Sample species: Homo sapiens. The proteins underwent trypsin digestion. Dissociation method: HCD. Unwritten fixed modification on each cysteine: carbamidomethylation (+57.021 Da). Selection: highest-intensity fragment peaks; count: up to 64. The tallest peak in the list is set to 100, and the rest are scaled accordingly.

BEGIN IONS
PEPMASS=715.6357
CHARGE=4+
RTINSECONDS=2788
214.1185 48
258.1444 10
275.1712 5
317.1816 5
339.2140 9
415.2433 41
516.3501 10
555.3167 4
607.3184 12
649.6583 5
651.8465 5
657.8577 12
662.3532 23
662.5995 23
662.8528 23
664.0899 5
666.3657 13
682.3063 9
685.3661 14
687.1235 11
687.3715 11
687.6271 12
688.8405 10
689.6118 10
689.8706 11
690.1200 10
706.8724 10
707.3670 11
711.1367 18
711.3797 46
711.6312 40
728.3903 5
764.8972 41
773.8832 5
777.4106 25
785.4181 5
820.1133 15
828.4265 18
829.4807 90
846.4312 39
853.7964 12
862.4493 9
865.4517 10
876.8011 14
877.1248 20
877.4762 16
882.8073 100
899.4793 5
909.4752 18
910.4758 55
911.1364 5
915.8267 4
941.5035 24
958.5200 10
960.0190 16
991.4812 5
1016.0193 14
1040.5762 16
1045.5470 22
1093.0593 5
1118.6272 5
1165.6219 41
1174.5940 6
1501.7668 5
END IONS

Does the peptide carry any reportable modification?
No, none.

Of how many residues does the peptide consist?
25 residues long.

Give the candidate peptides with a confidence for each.
#1 NVSTKPSNIVKYPEKESEPSEKIQK	confident, 99%

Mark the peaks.
b2+ 214.1185; y2-NH3+ 258.1444; y2+ 275.1712; int STK 317.1816; y7++ 415.2433; y4+ 516.3501; int PSEKI 555.3167; y15+++ 607.3184; y11++ 651.8465; b12-NH3++ 657.8577; y23++++ 662.3532; y23++++ iso1 662.5995; y23++++ iso2 662.8528; b12++ 666.3657; y24++++ 687.1235; y24++++ iso1 687.3715; y24++++ iso2 687.6271; y12-H2O++ 707.3670; p-H2O++++ 711.1367; p-NH3++++ 711.3797; p-NH3++++ iso1 711.6312; y13++ 764.8972; y20+++ 777.4106; y21+++ 820.1133; b8+ 828.4265; y7+ 829.4807; y14++ 846.4312; y22+++ 853.7964; b23+++ 862.4493; y23+++ 882.8073; b16-NH3++ 899.4793; y15++ 910.4758; y24+++ 915.8267; b9+ 941.5035; y8+ 958.5200; y16++ 960.0190; b18++ 1016.0193; b10+ 1040.5762; y9+ 1045.5470; y20++ 1165.6219; y10+ 1174.5940